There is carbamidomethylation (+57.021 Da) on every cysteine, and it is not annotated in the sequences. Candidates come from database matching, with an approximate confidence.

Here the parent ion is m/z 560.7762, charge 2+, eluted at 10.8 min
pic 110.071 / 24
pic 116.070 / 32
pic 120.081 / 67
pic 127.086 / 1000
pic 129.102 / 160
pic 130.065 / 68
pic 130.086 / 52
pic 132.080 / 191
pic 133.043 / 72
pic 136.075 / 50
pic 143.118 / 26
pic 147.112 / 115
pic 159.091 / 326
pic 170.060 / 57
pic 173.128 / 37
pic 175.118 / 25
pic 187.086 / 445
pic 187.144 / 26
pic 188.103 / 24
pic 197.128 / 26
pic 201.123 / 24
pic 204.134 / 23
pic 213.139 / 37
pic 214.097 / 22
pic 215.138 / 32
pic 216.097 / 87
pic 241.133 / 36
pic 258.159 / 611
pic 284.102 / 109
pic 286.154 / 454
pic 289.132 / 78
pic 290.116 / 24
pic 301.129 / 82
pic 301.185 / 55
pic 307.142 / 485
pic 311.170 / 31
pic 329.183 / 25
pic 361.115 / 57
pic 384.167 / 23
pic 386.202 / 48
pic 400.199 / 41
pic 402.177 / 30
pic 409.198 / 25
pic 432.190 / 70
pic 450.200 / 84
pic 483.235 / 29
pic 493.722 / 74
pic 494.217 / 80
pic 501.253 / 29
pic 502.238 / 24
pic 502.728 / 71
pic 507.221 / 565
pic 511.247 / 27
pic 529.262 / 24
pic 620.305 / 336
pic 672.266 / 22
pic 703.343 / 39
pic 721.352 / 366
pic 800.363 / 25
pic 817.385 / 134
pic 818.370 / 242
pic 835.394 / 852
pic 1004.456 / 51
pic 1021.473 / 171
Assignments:
129.102: y1-H2O
130.086: y1-NH3
133.043: Imm-C(cam)
147.112: y1
159.091: Imm-W
187.144: internal TL-CO
188.103: internal NT-CO
197.128: internal TL-H2O
215.138: internal TL
216.097: internal NT
258.159: a2
286.154: b2
289.132: y2-H2O
290.116: y2-NH3
301.129: internal WN
307.142: y2
311.170: internal NTL-H2O
329.183: internal NTL
361.115: internal GE(+14.02)C
384.167: internal WNT-H2O
386.202: internal NTLG
400.199: b3
402.177: internal WNT
409.198: y7-H2O^2
432.190: y3-H2O
450.200: y3
483.235: b4-H2O
502.238: y8-H2O^2
502.728: y8-NH3^2
507.221: y4
620.305: y5
703.343: y6-H2O
721.352: y6
817.385: y7-H2O
818.370: y7-NH3
835.394: y7
1004.456: y8-NH3
1021.473: y8
Assignment: VWNTLGE(+14.02)CK [90%]
Chemical formula: C49H77N13O15S
Mass error: -0.4 ppm
Intensity explained: 70%
Bond coverage: 8 of 8
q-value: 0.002
Protein match: Small ribosomal subunit protein RACK1 (gpbB, P46800)
Precursor neutral mass: 1119.538 Da

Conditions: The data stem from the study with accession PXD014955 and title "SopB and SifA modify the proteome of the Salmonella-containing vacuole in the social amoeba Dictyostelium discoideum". Organisms in this study: Dictyostelium discoideum and Salmonella enterica subsp. enterica serovar Typhimurium str. 14028S. Conditions of this sample: fraction: gel slice 7. Proteins were subjected to digestion with trypsin. Acquired on Q Exactive with HCD.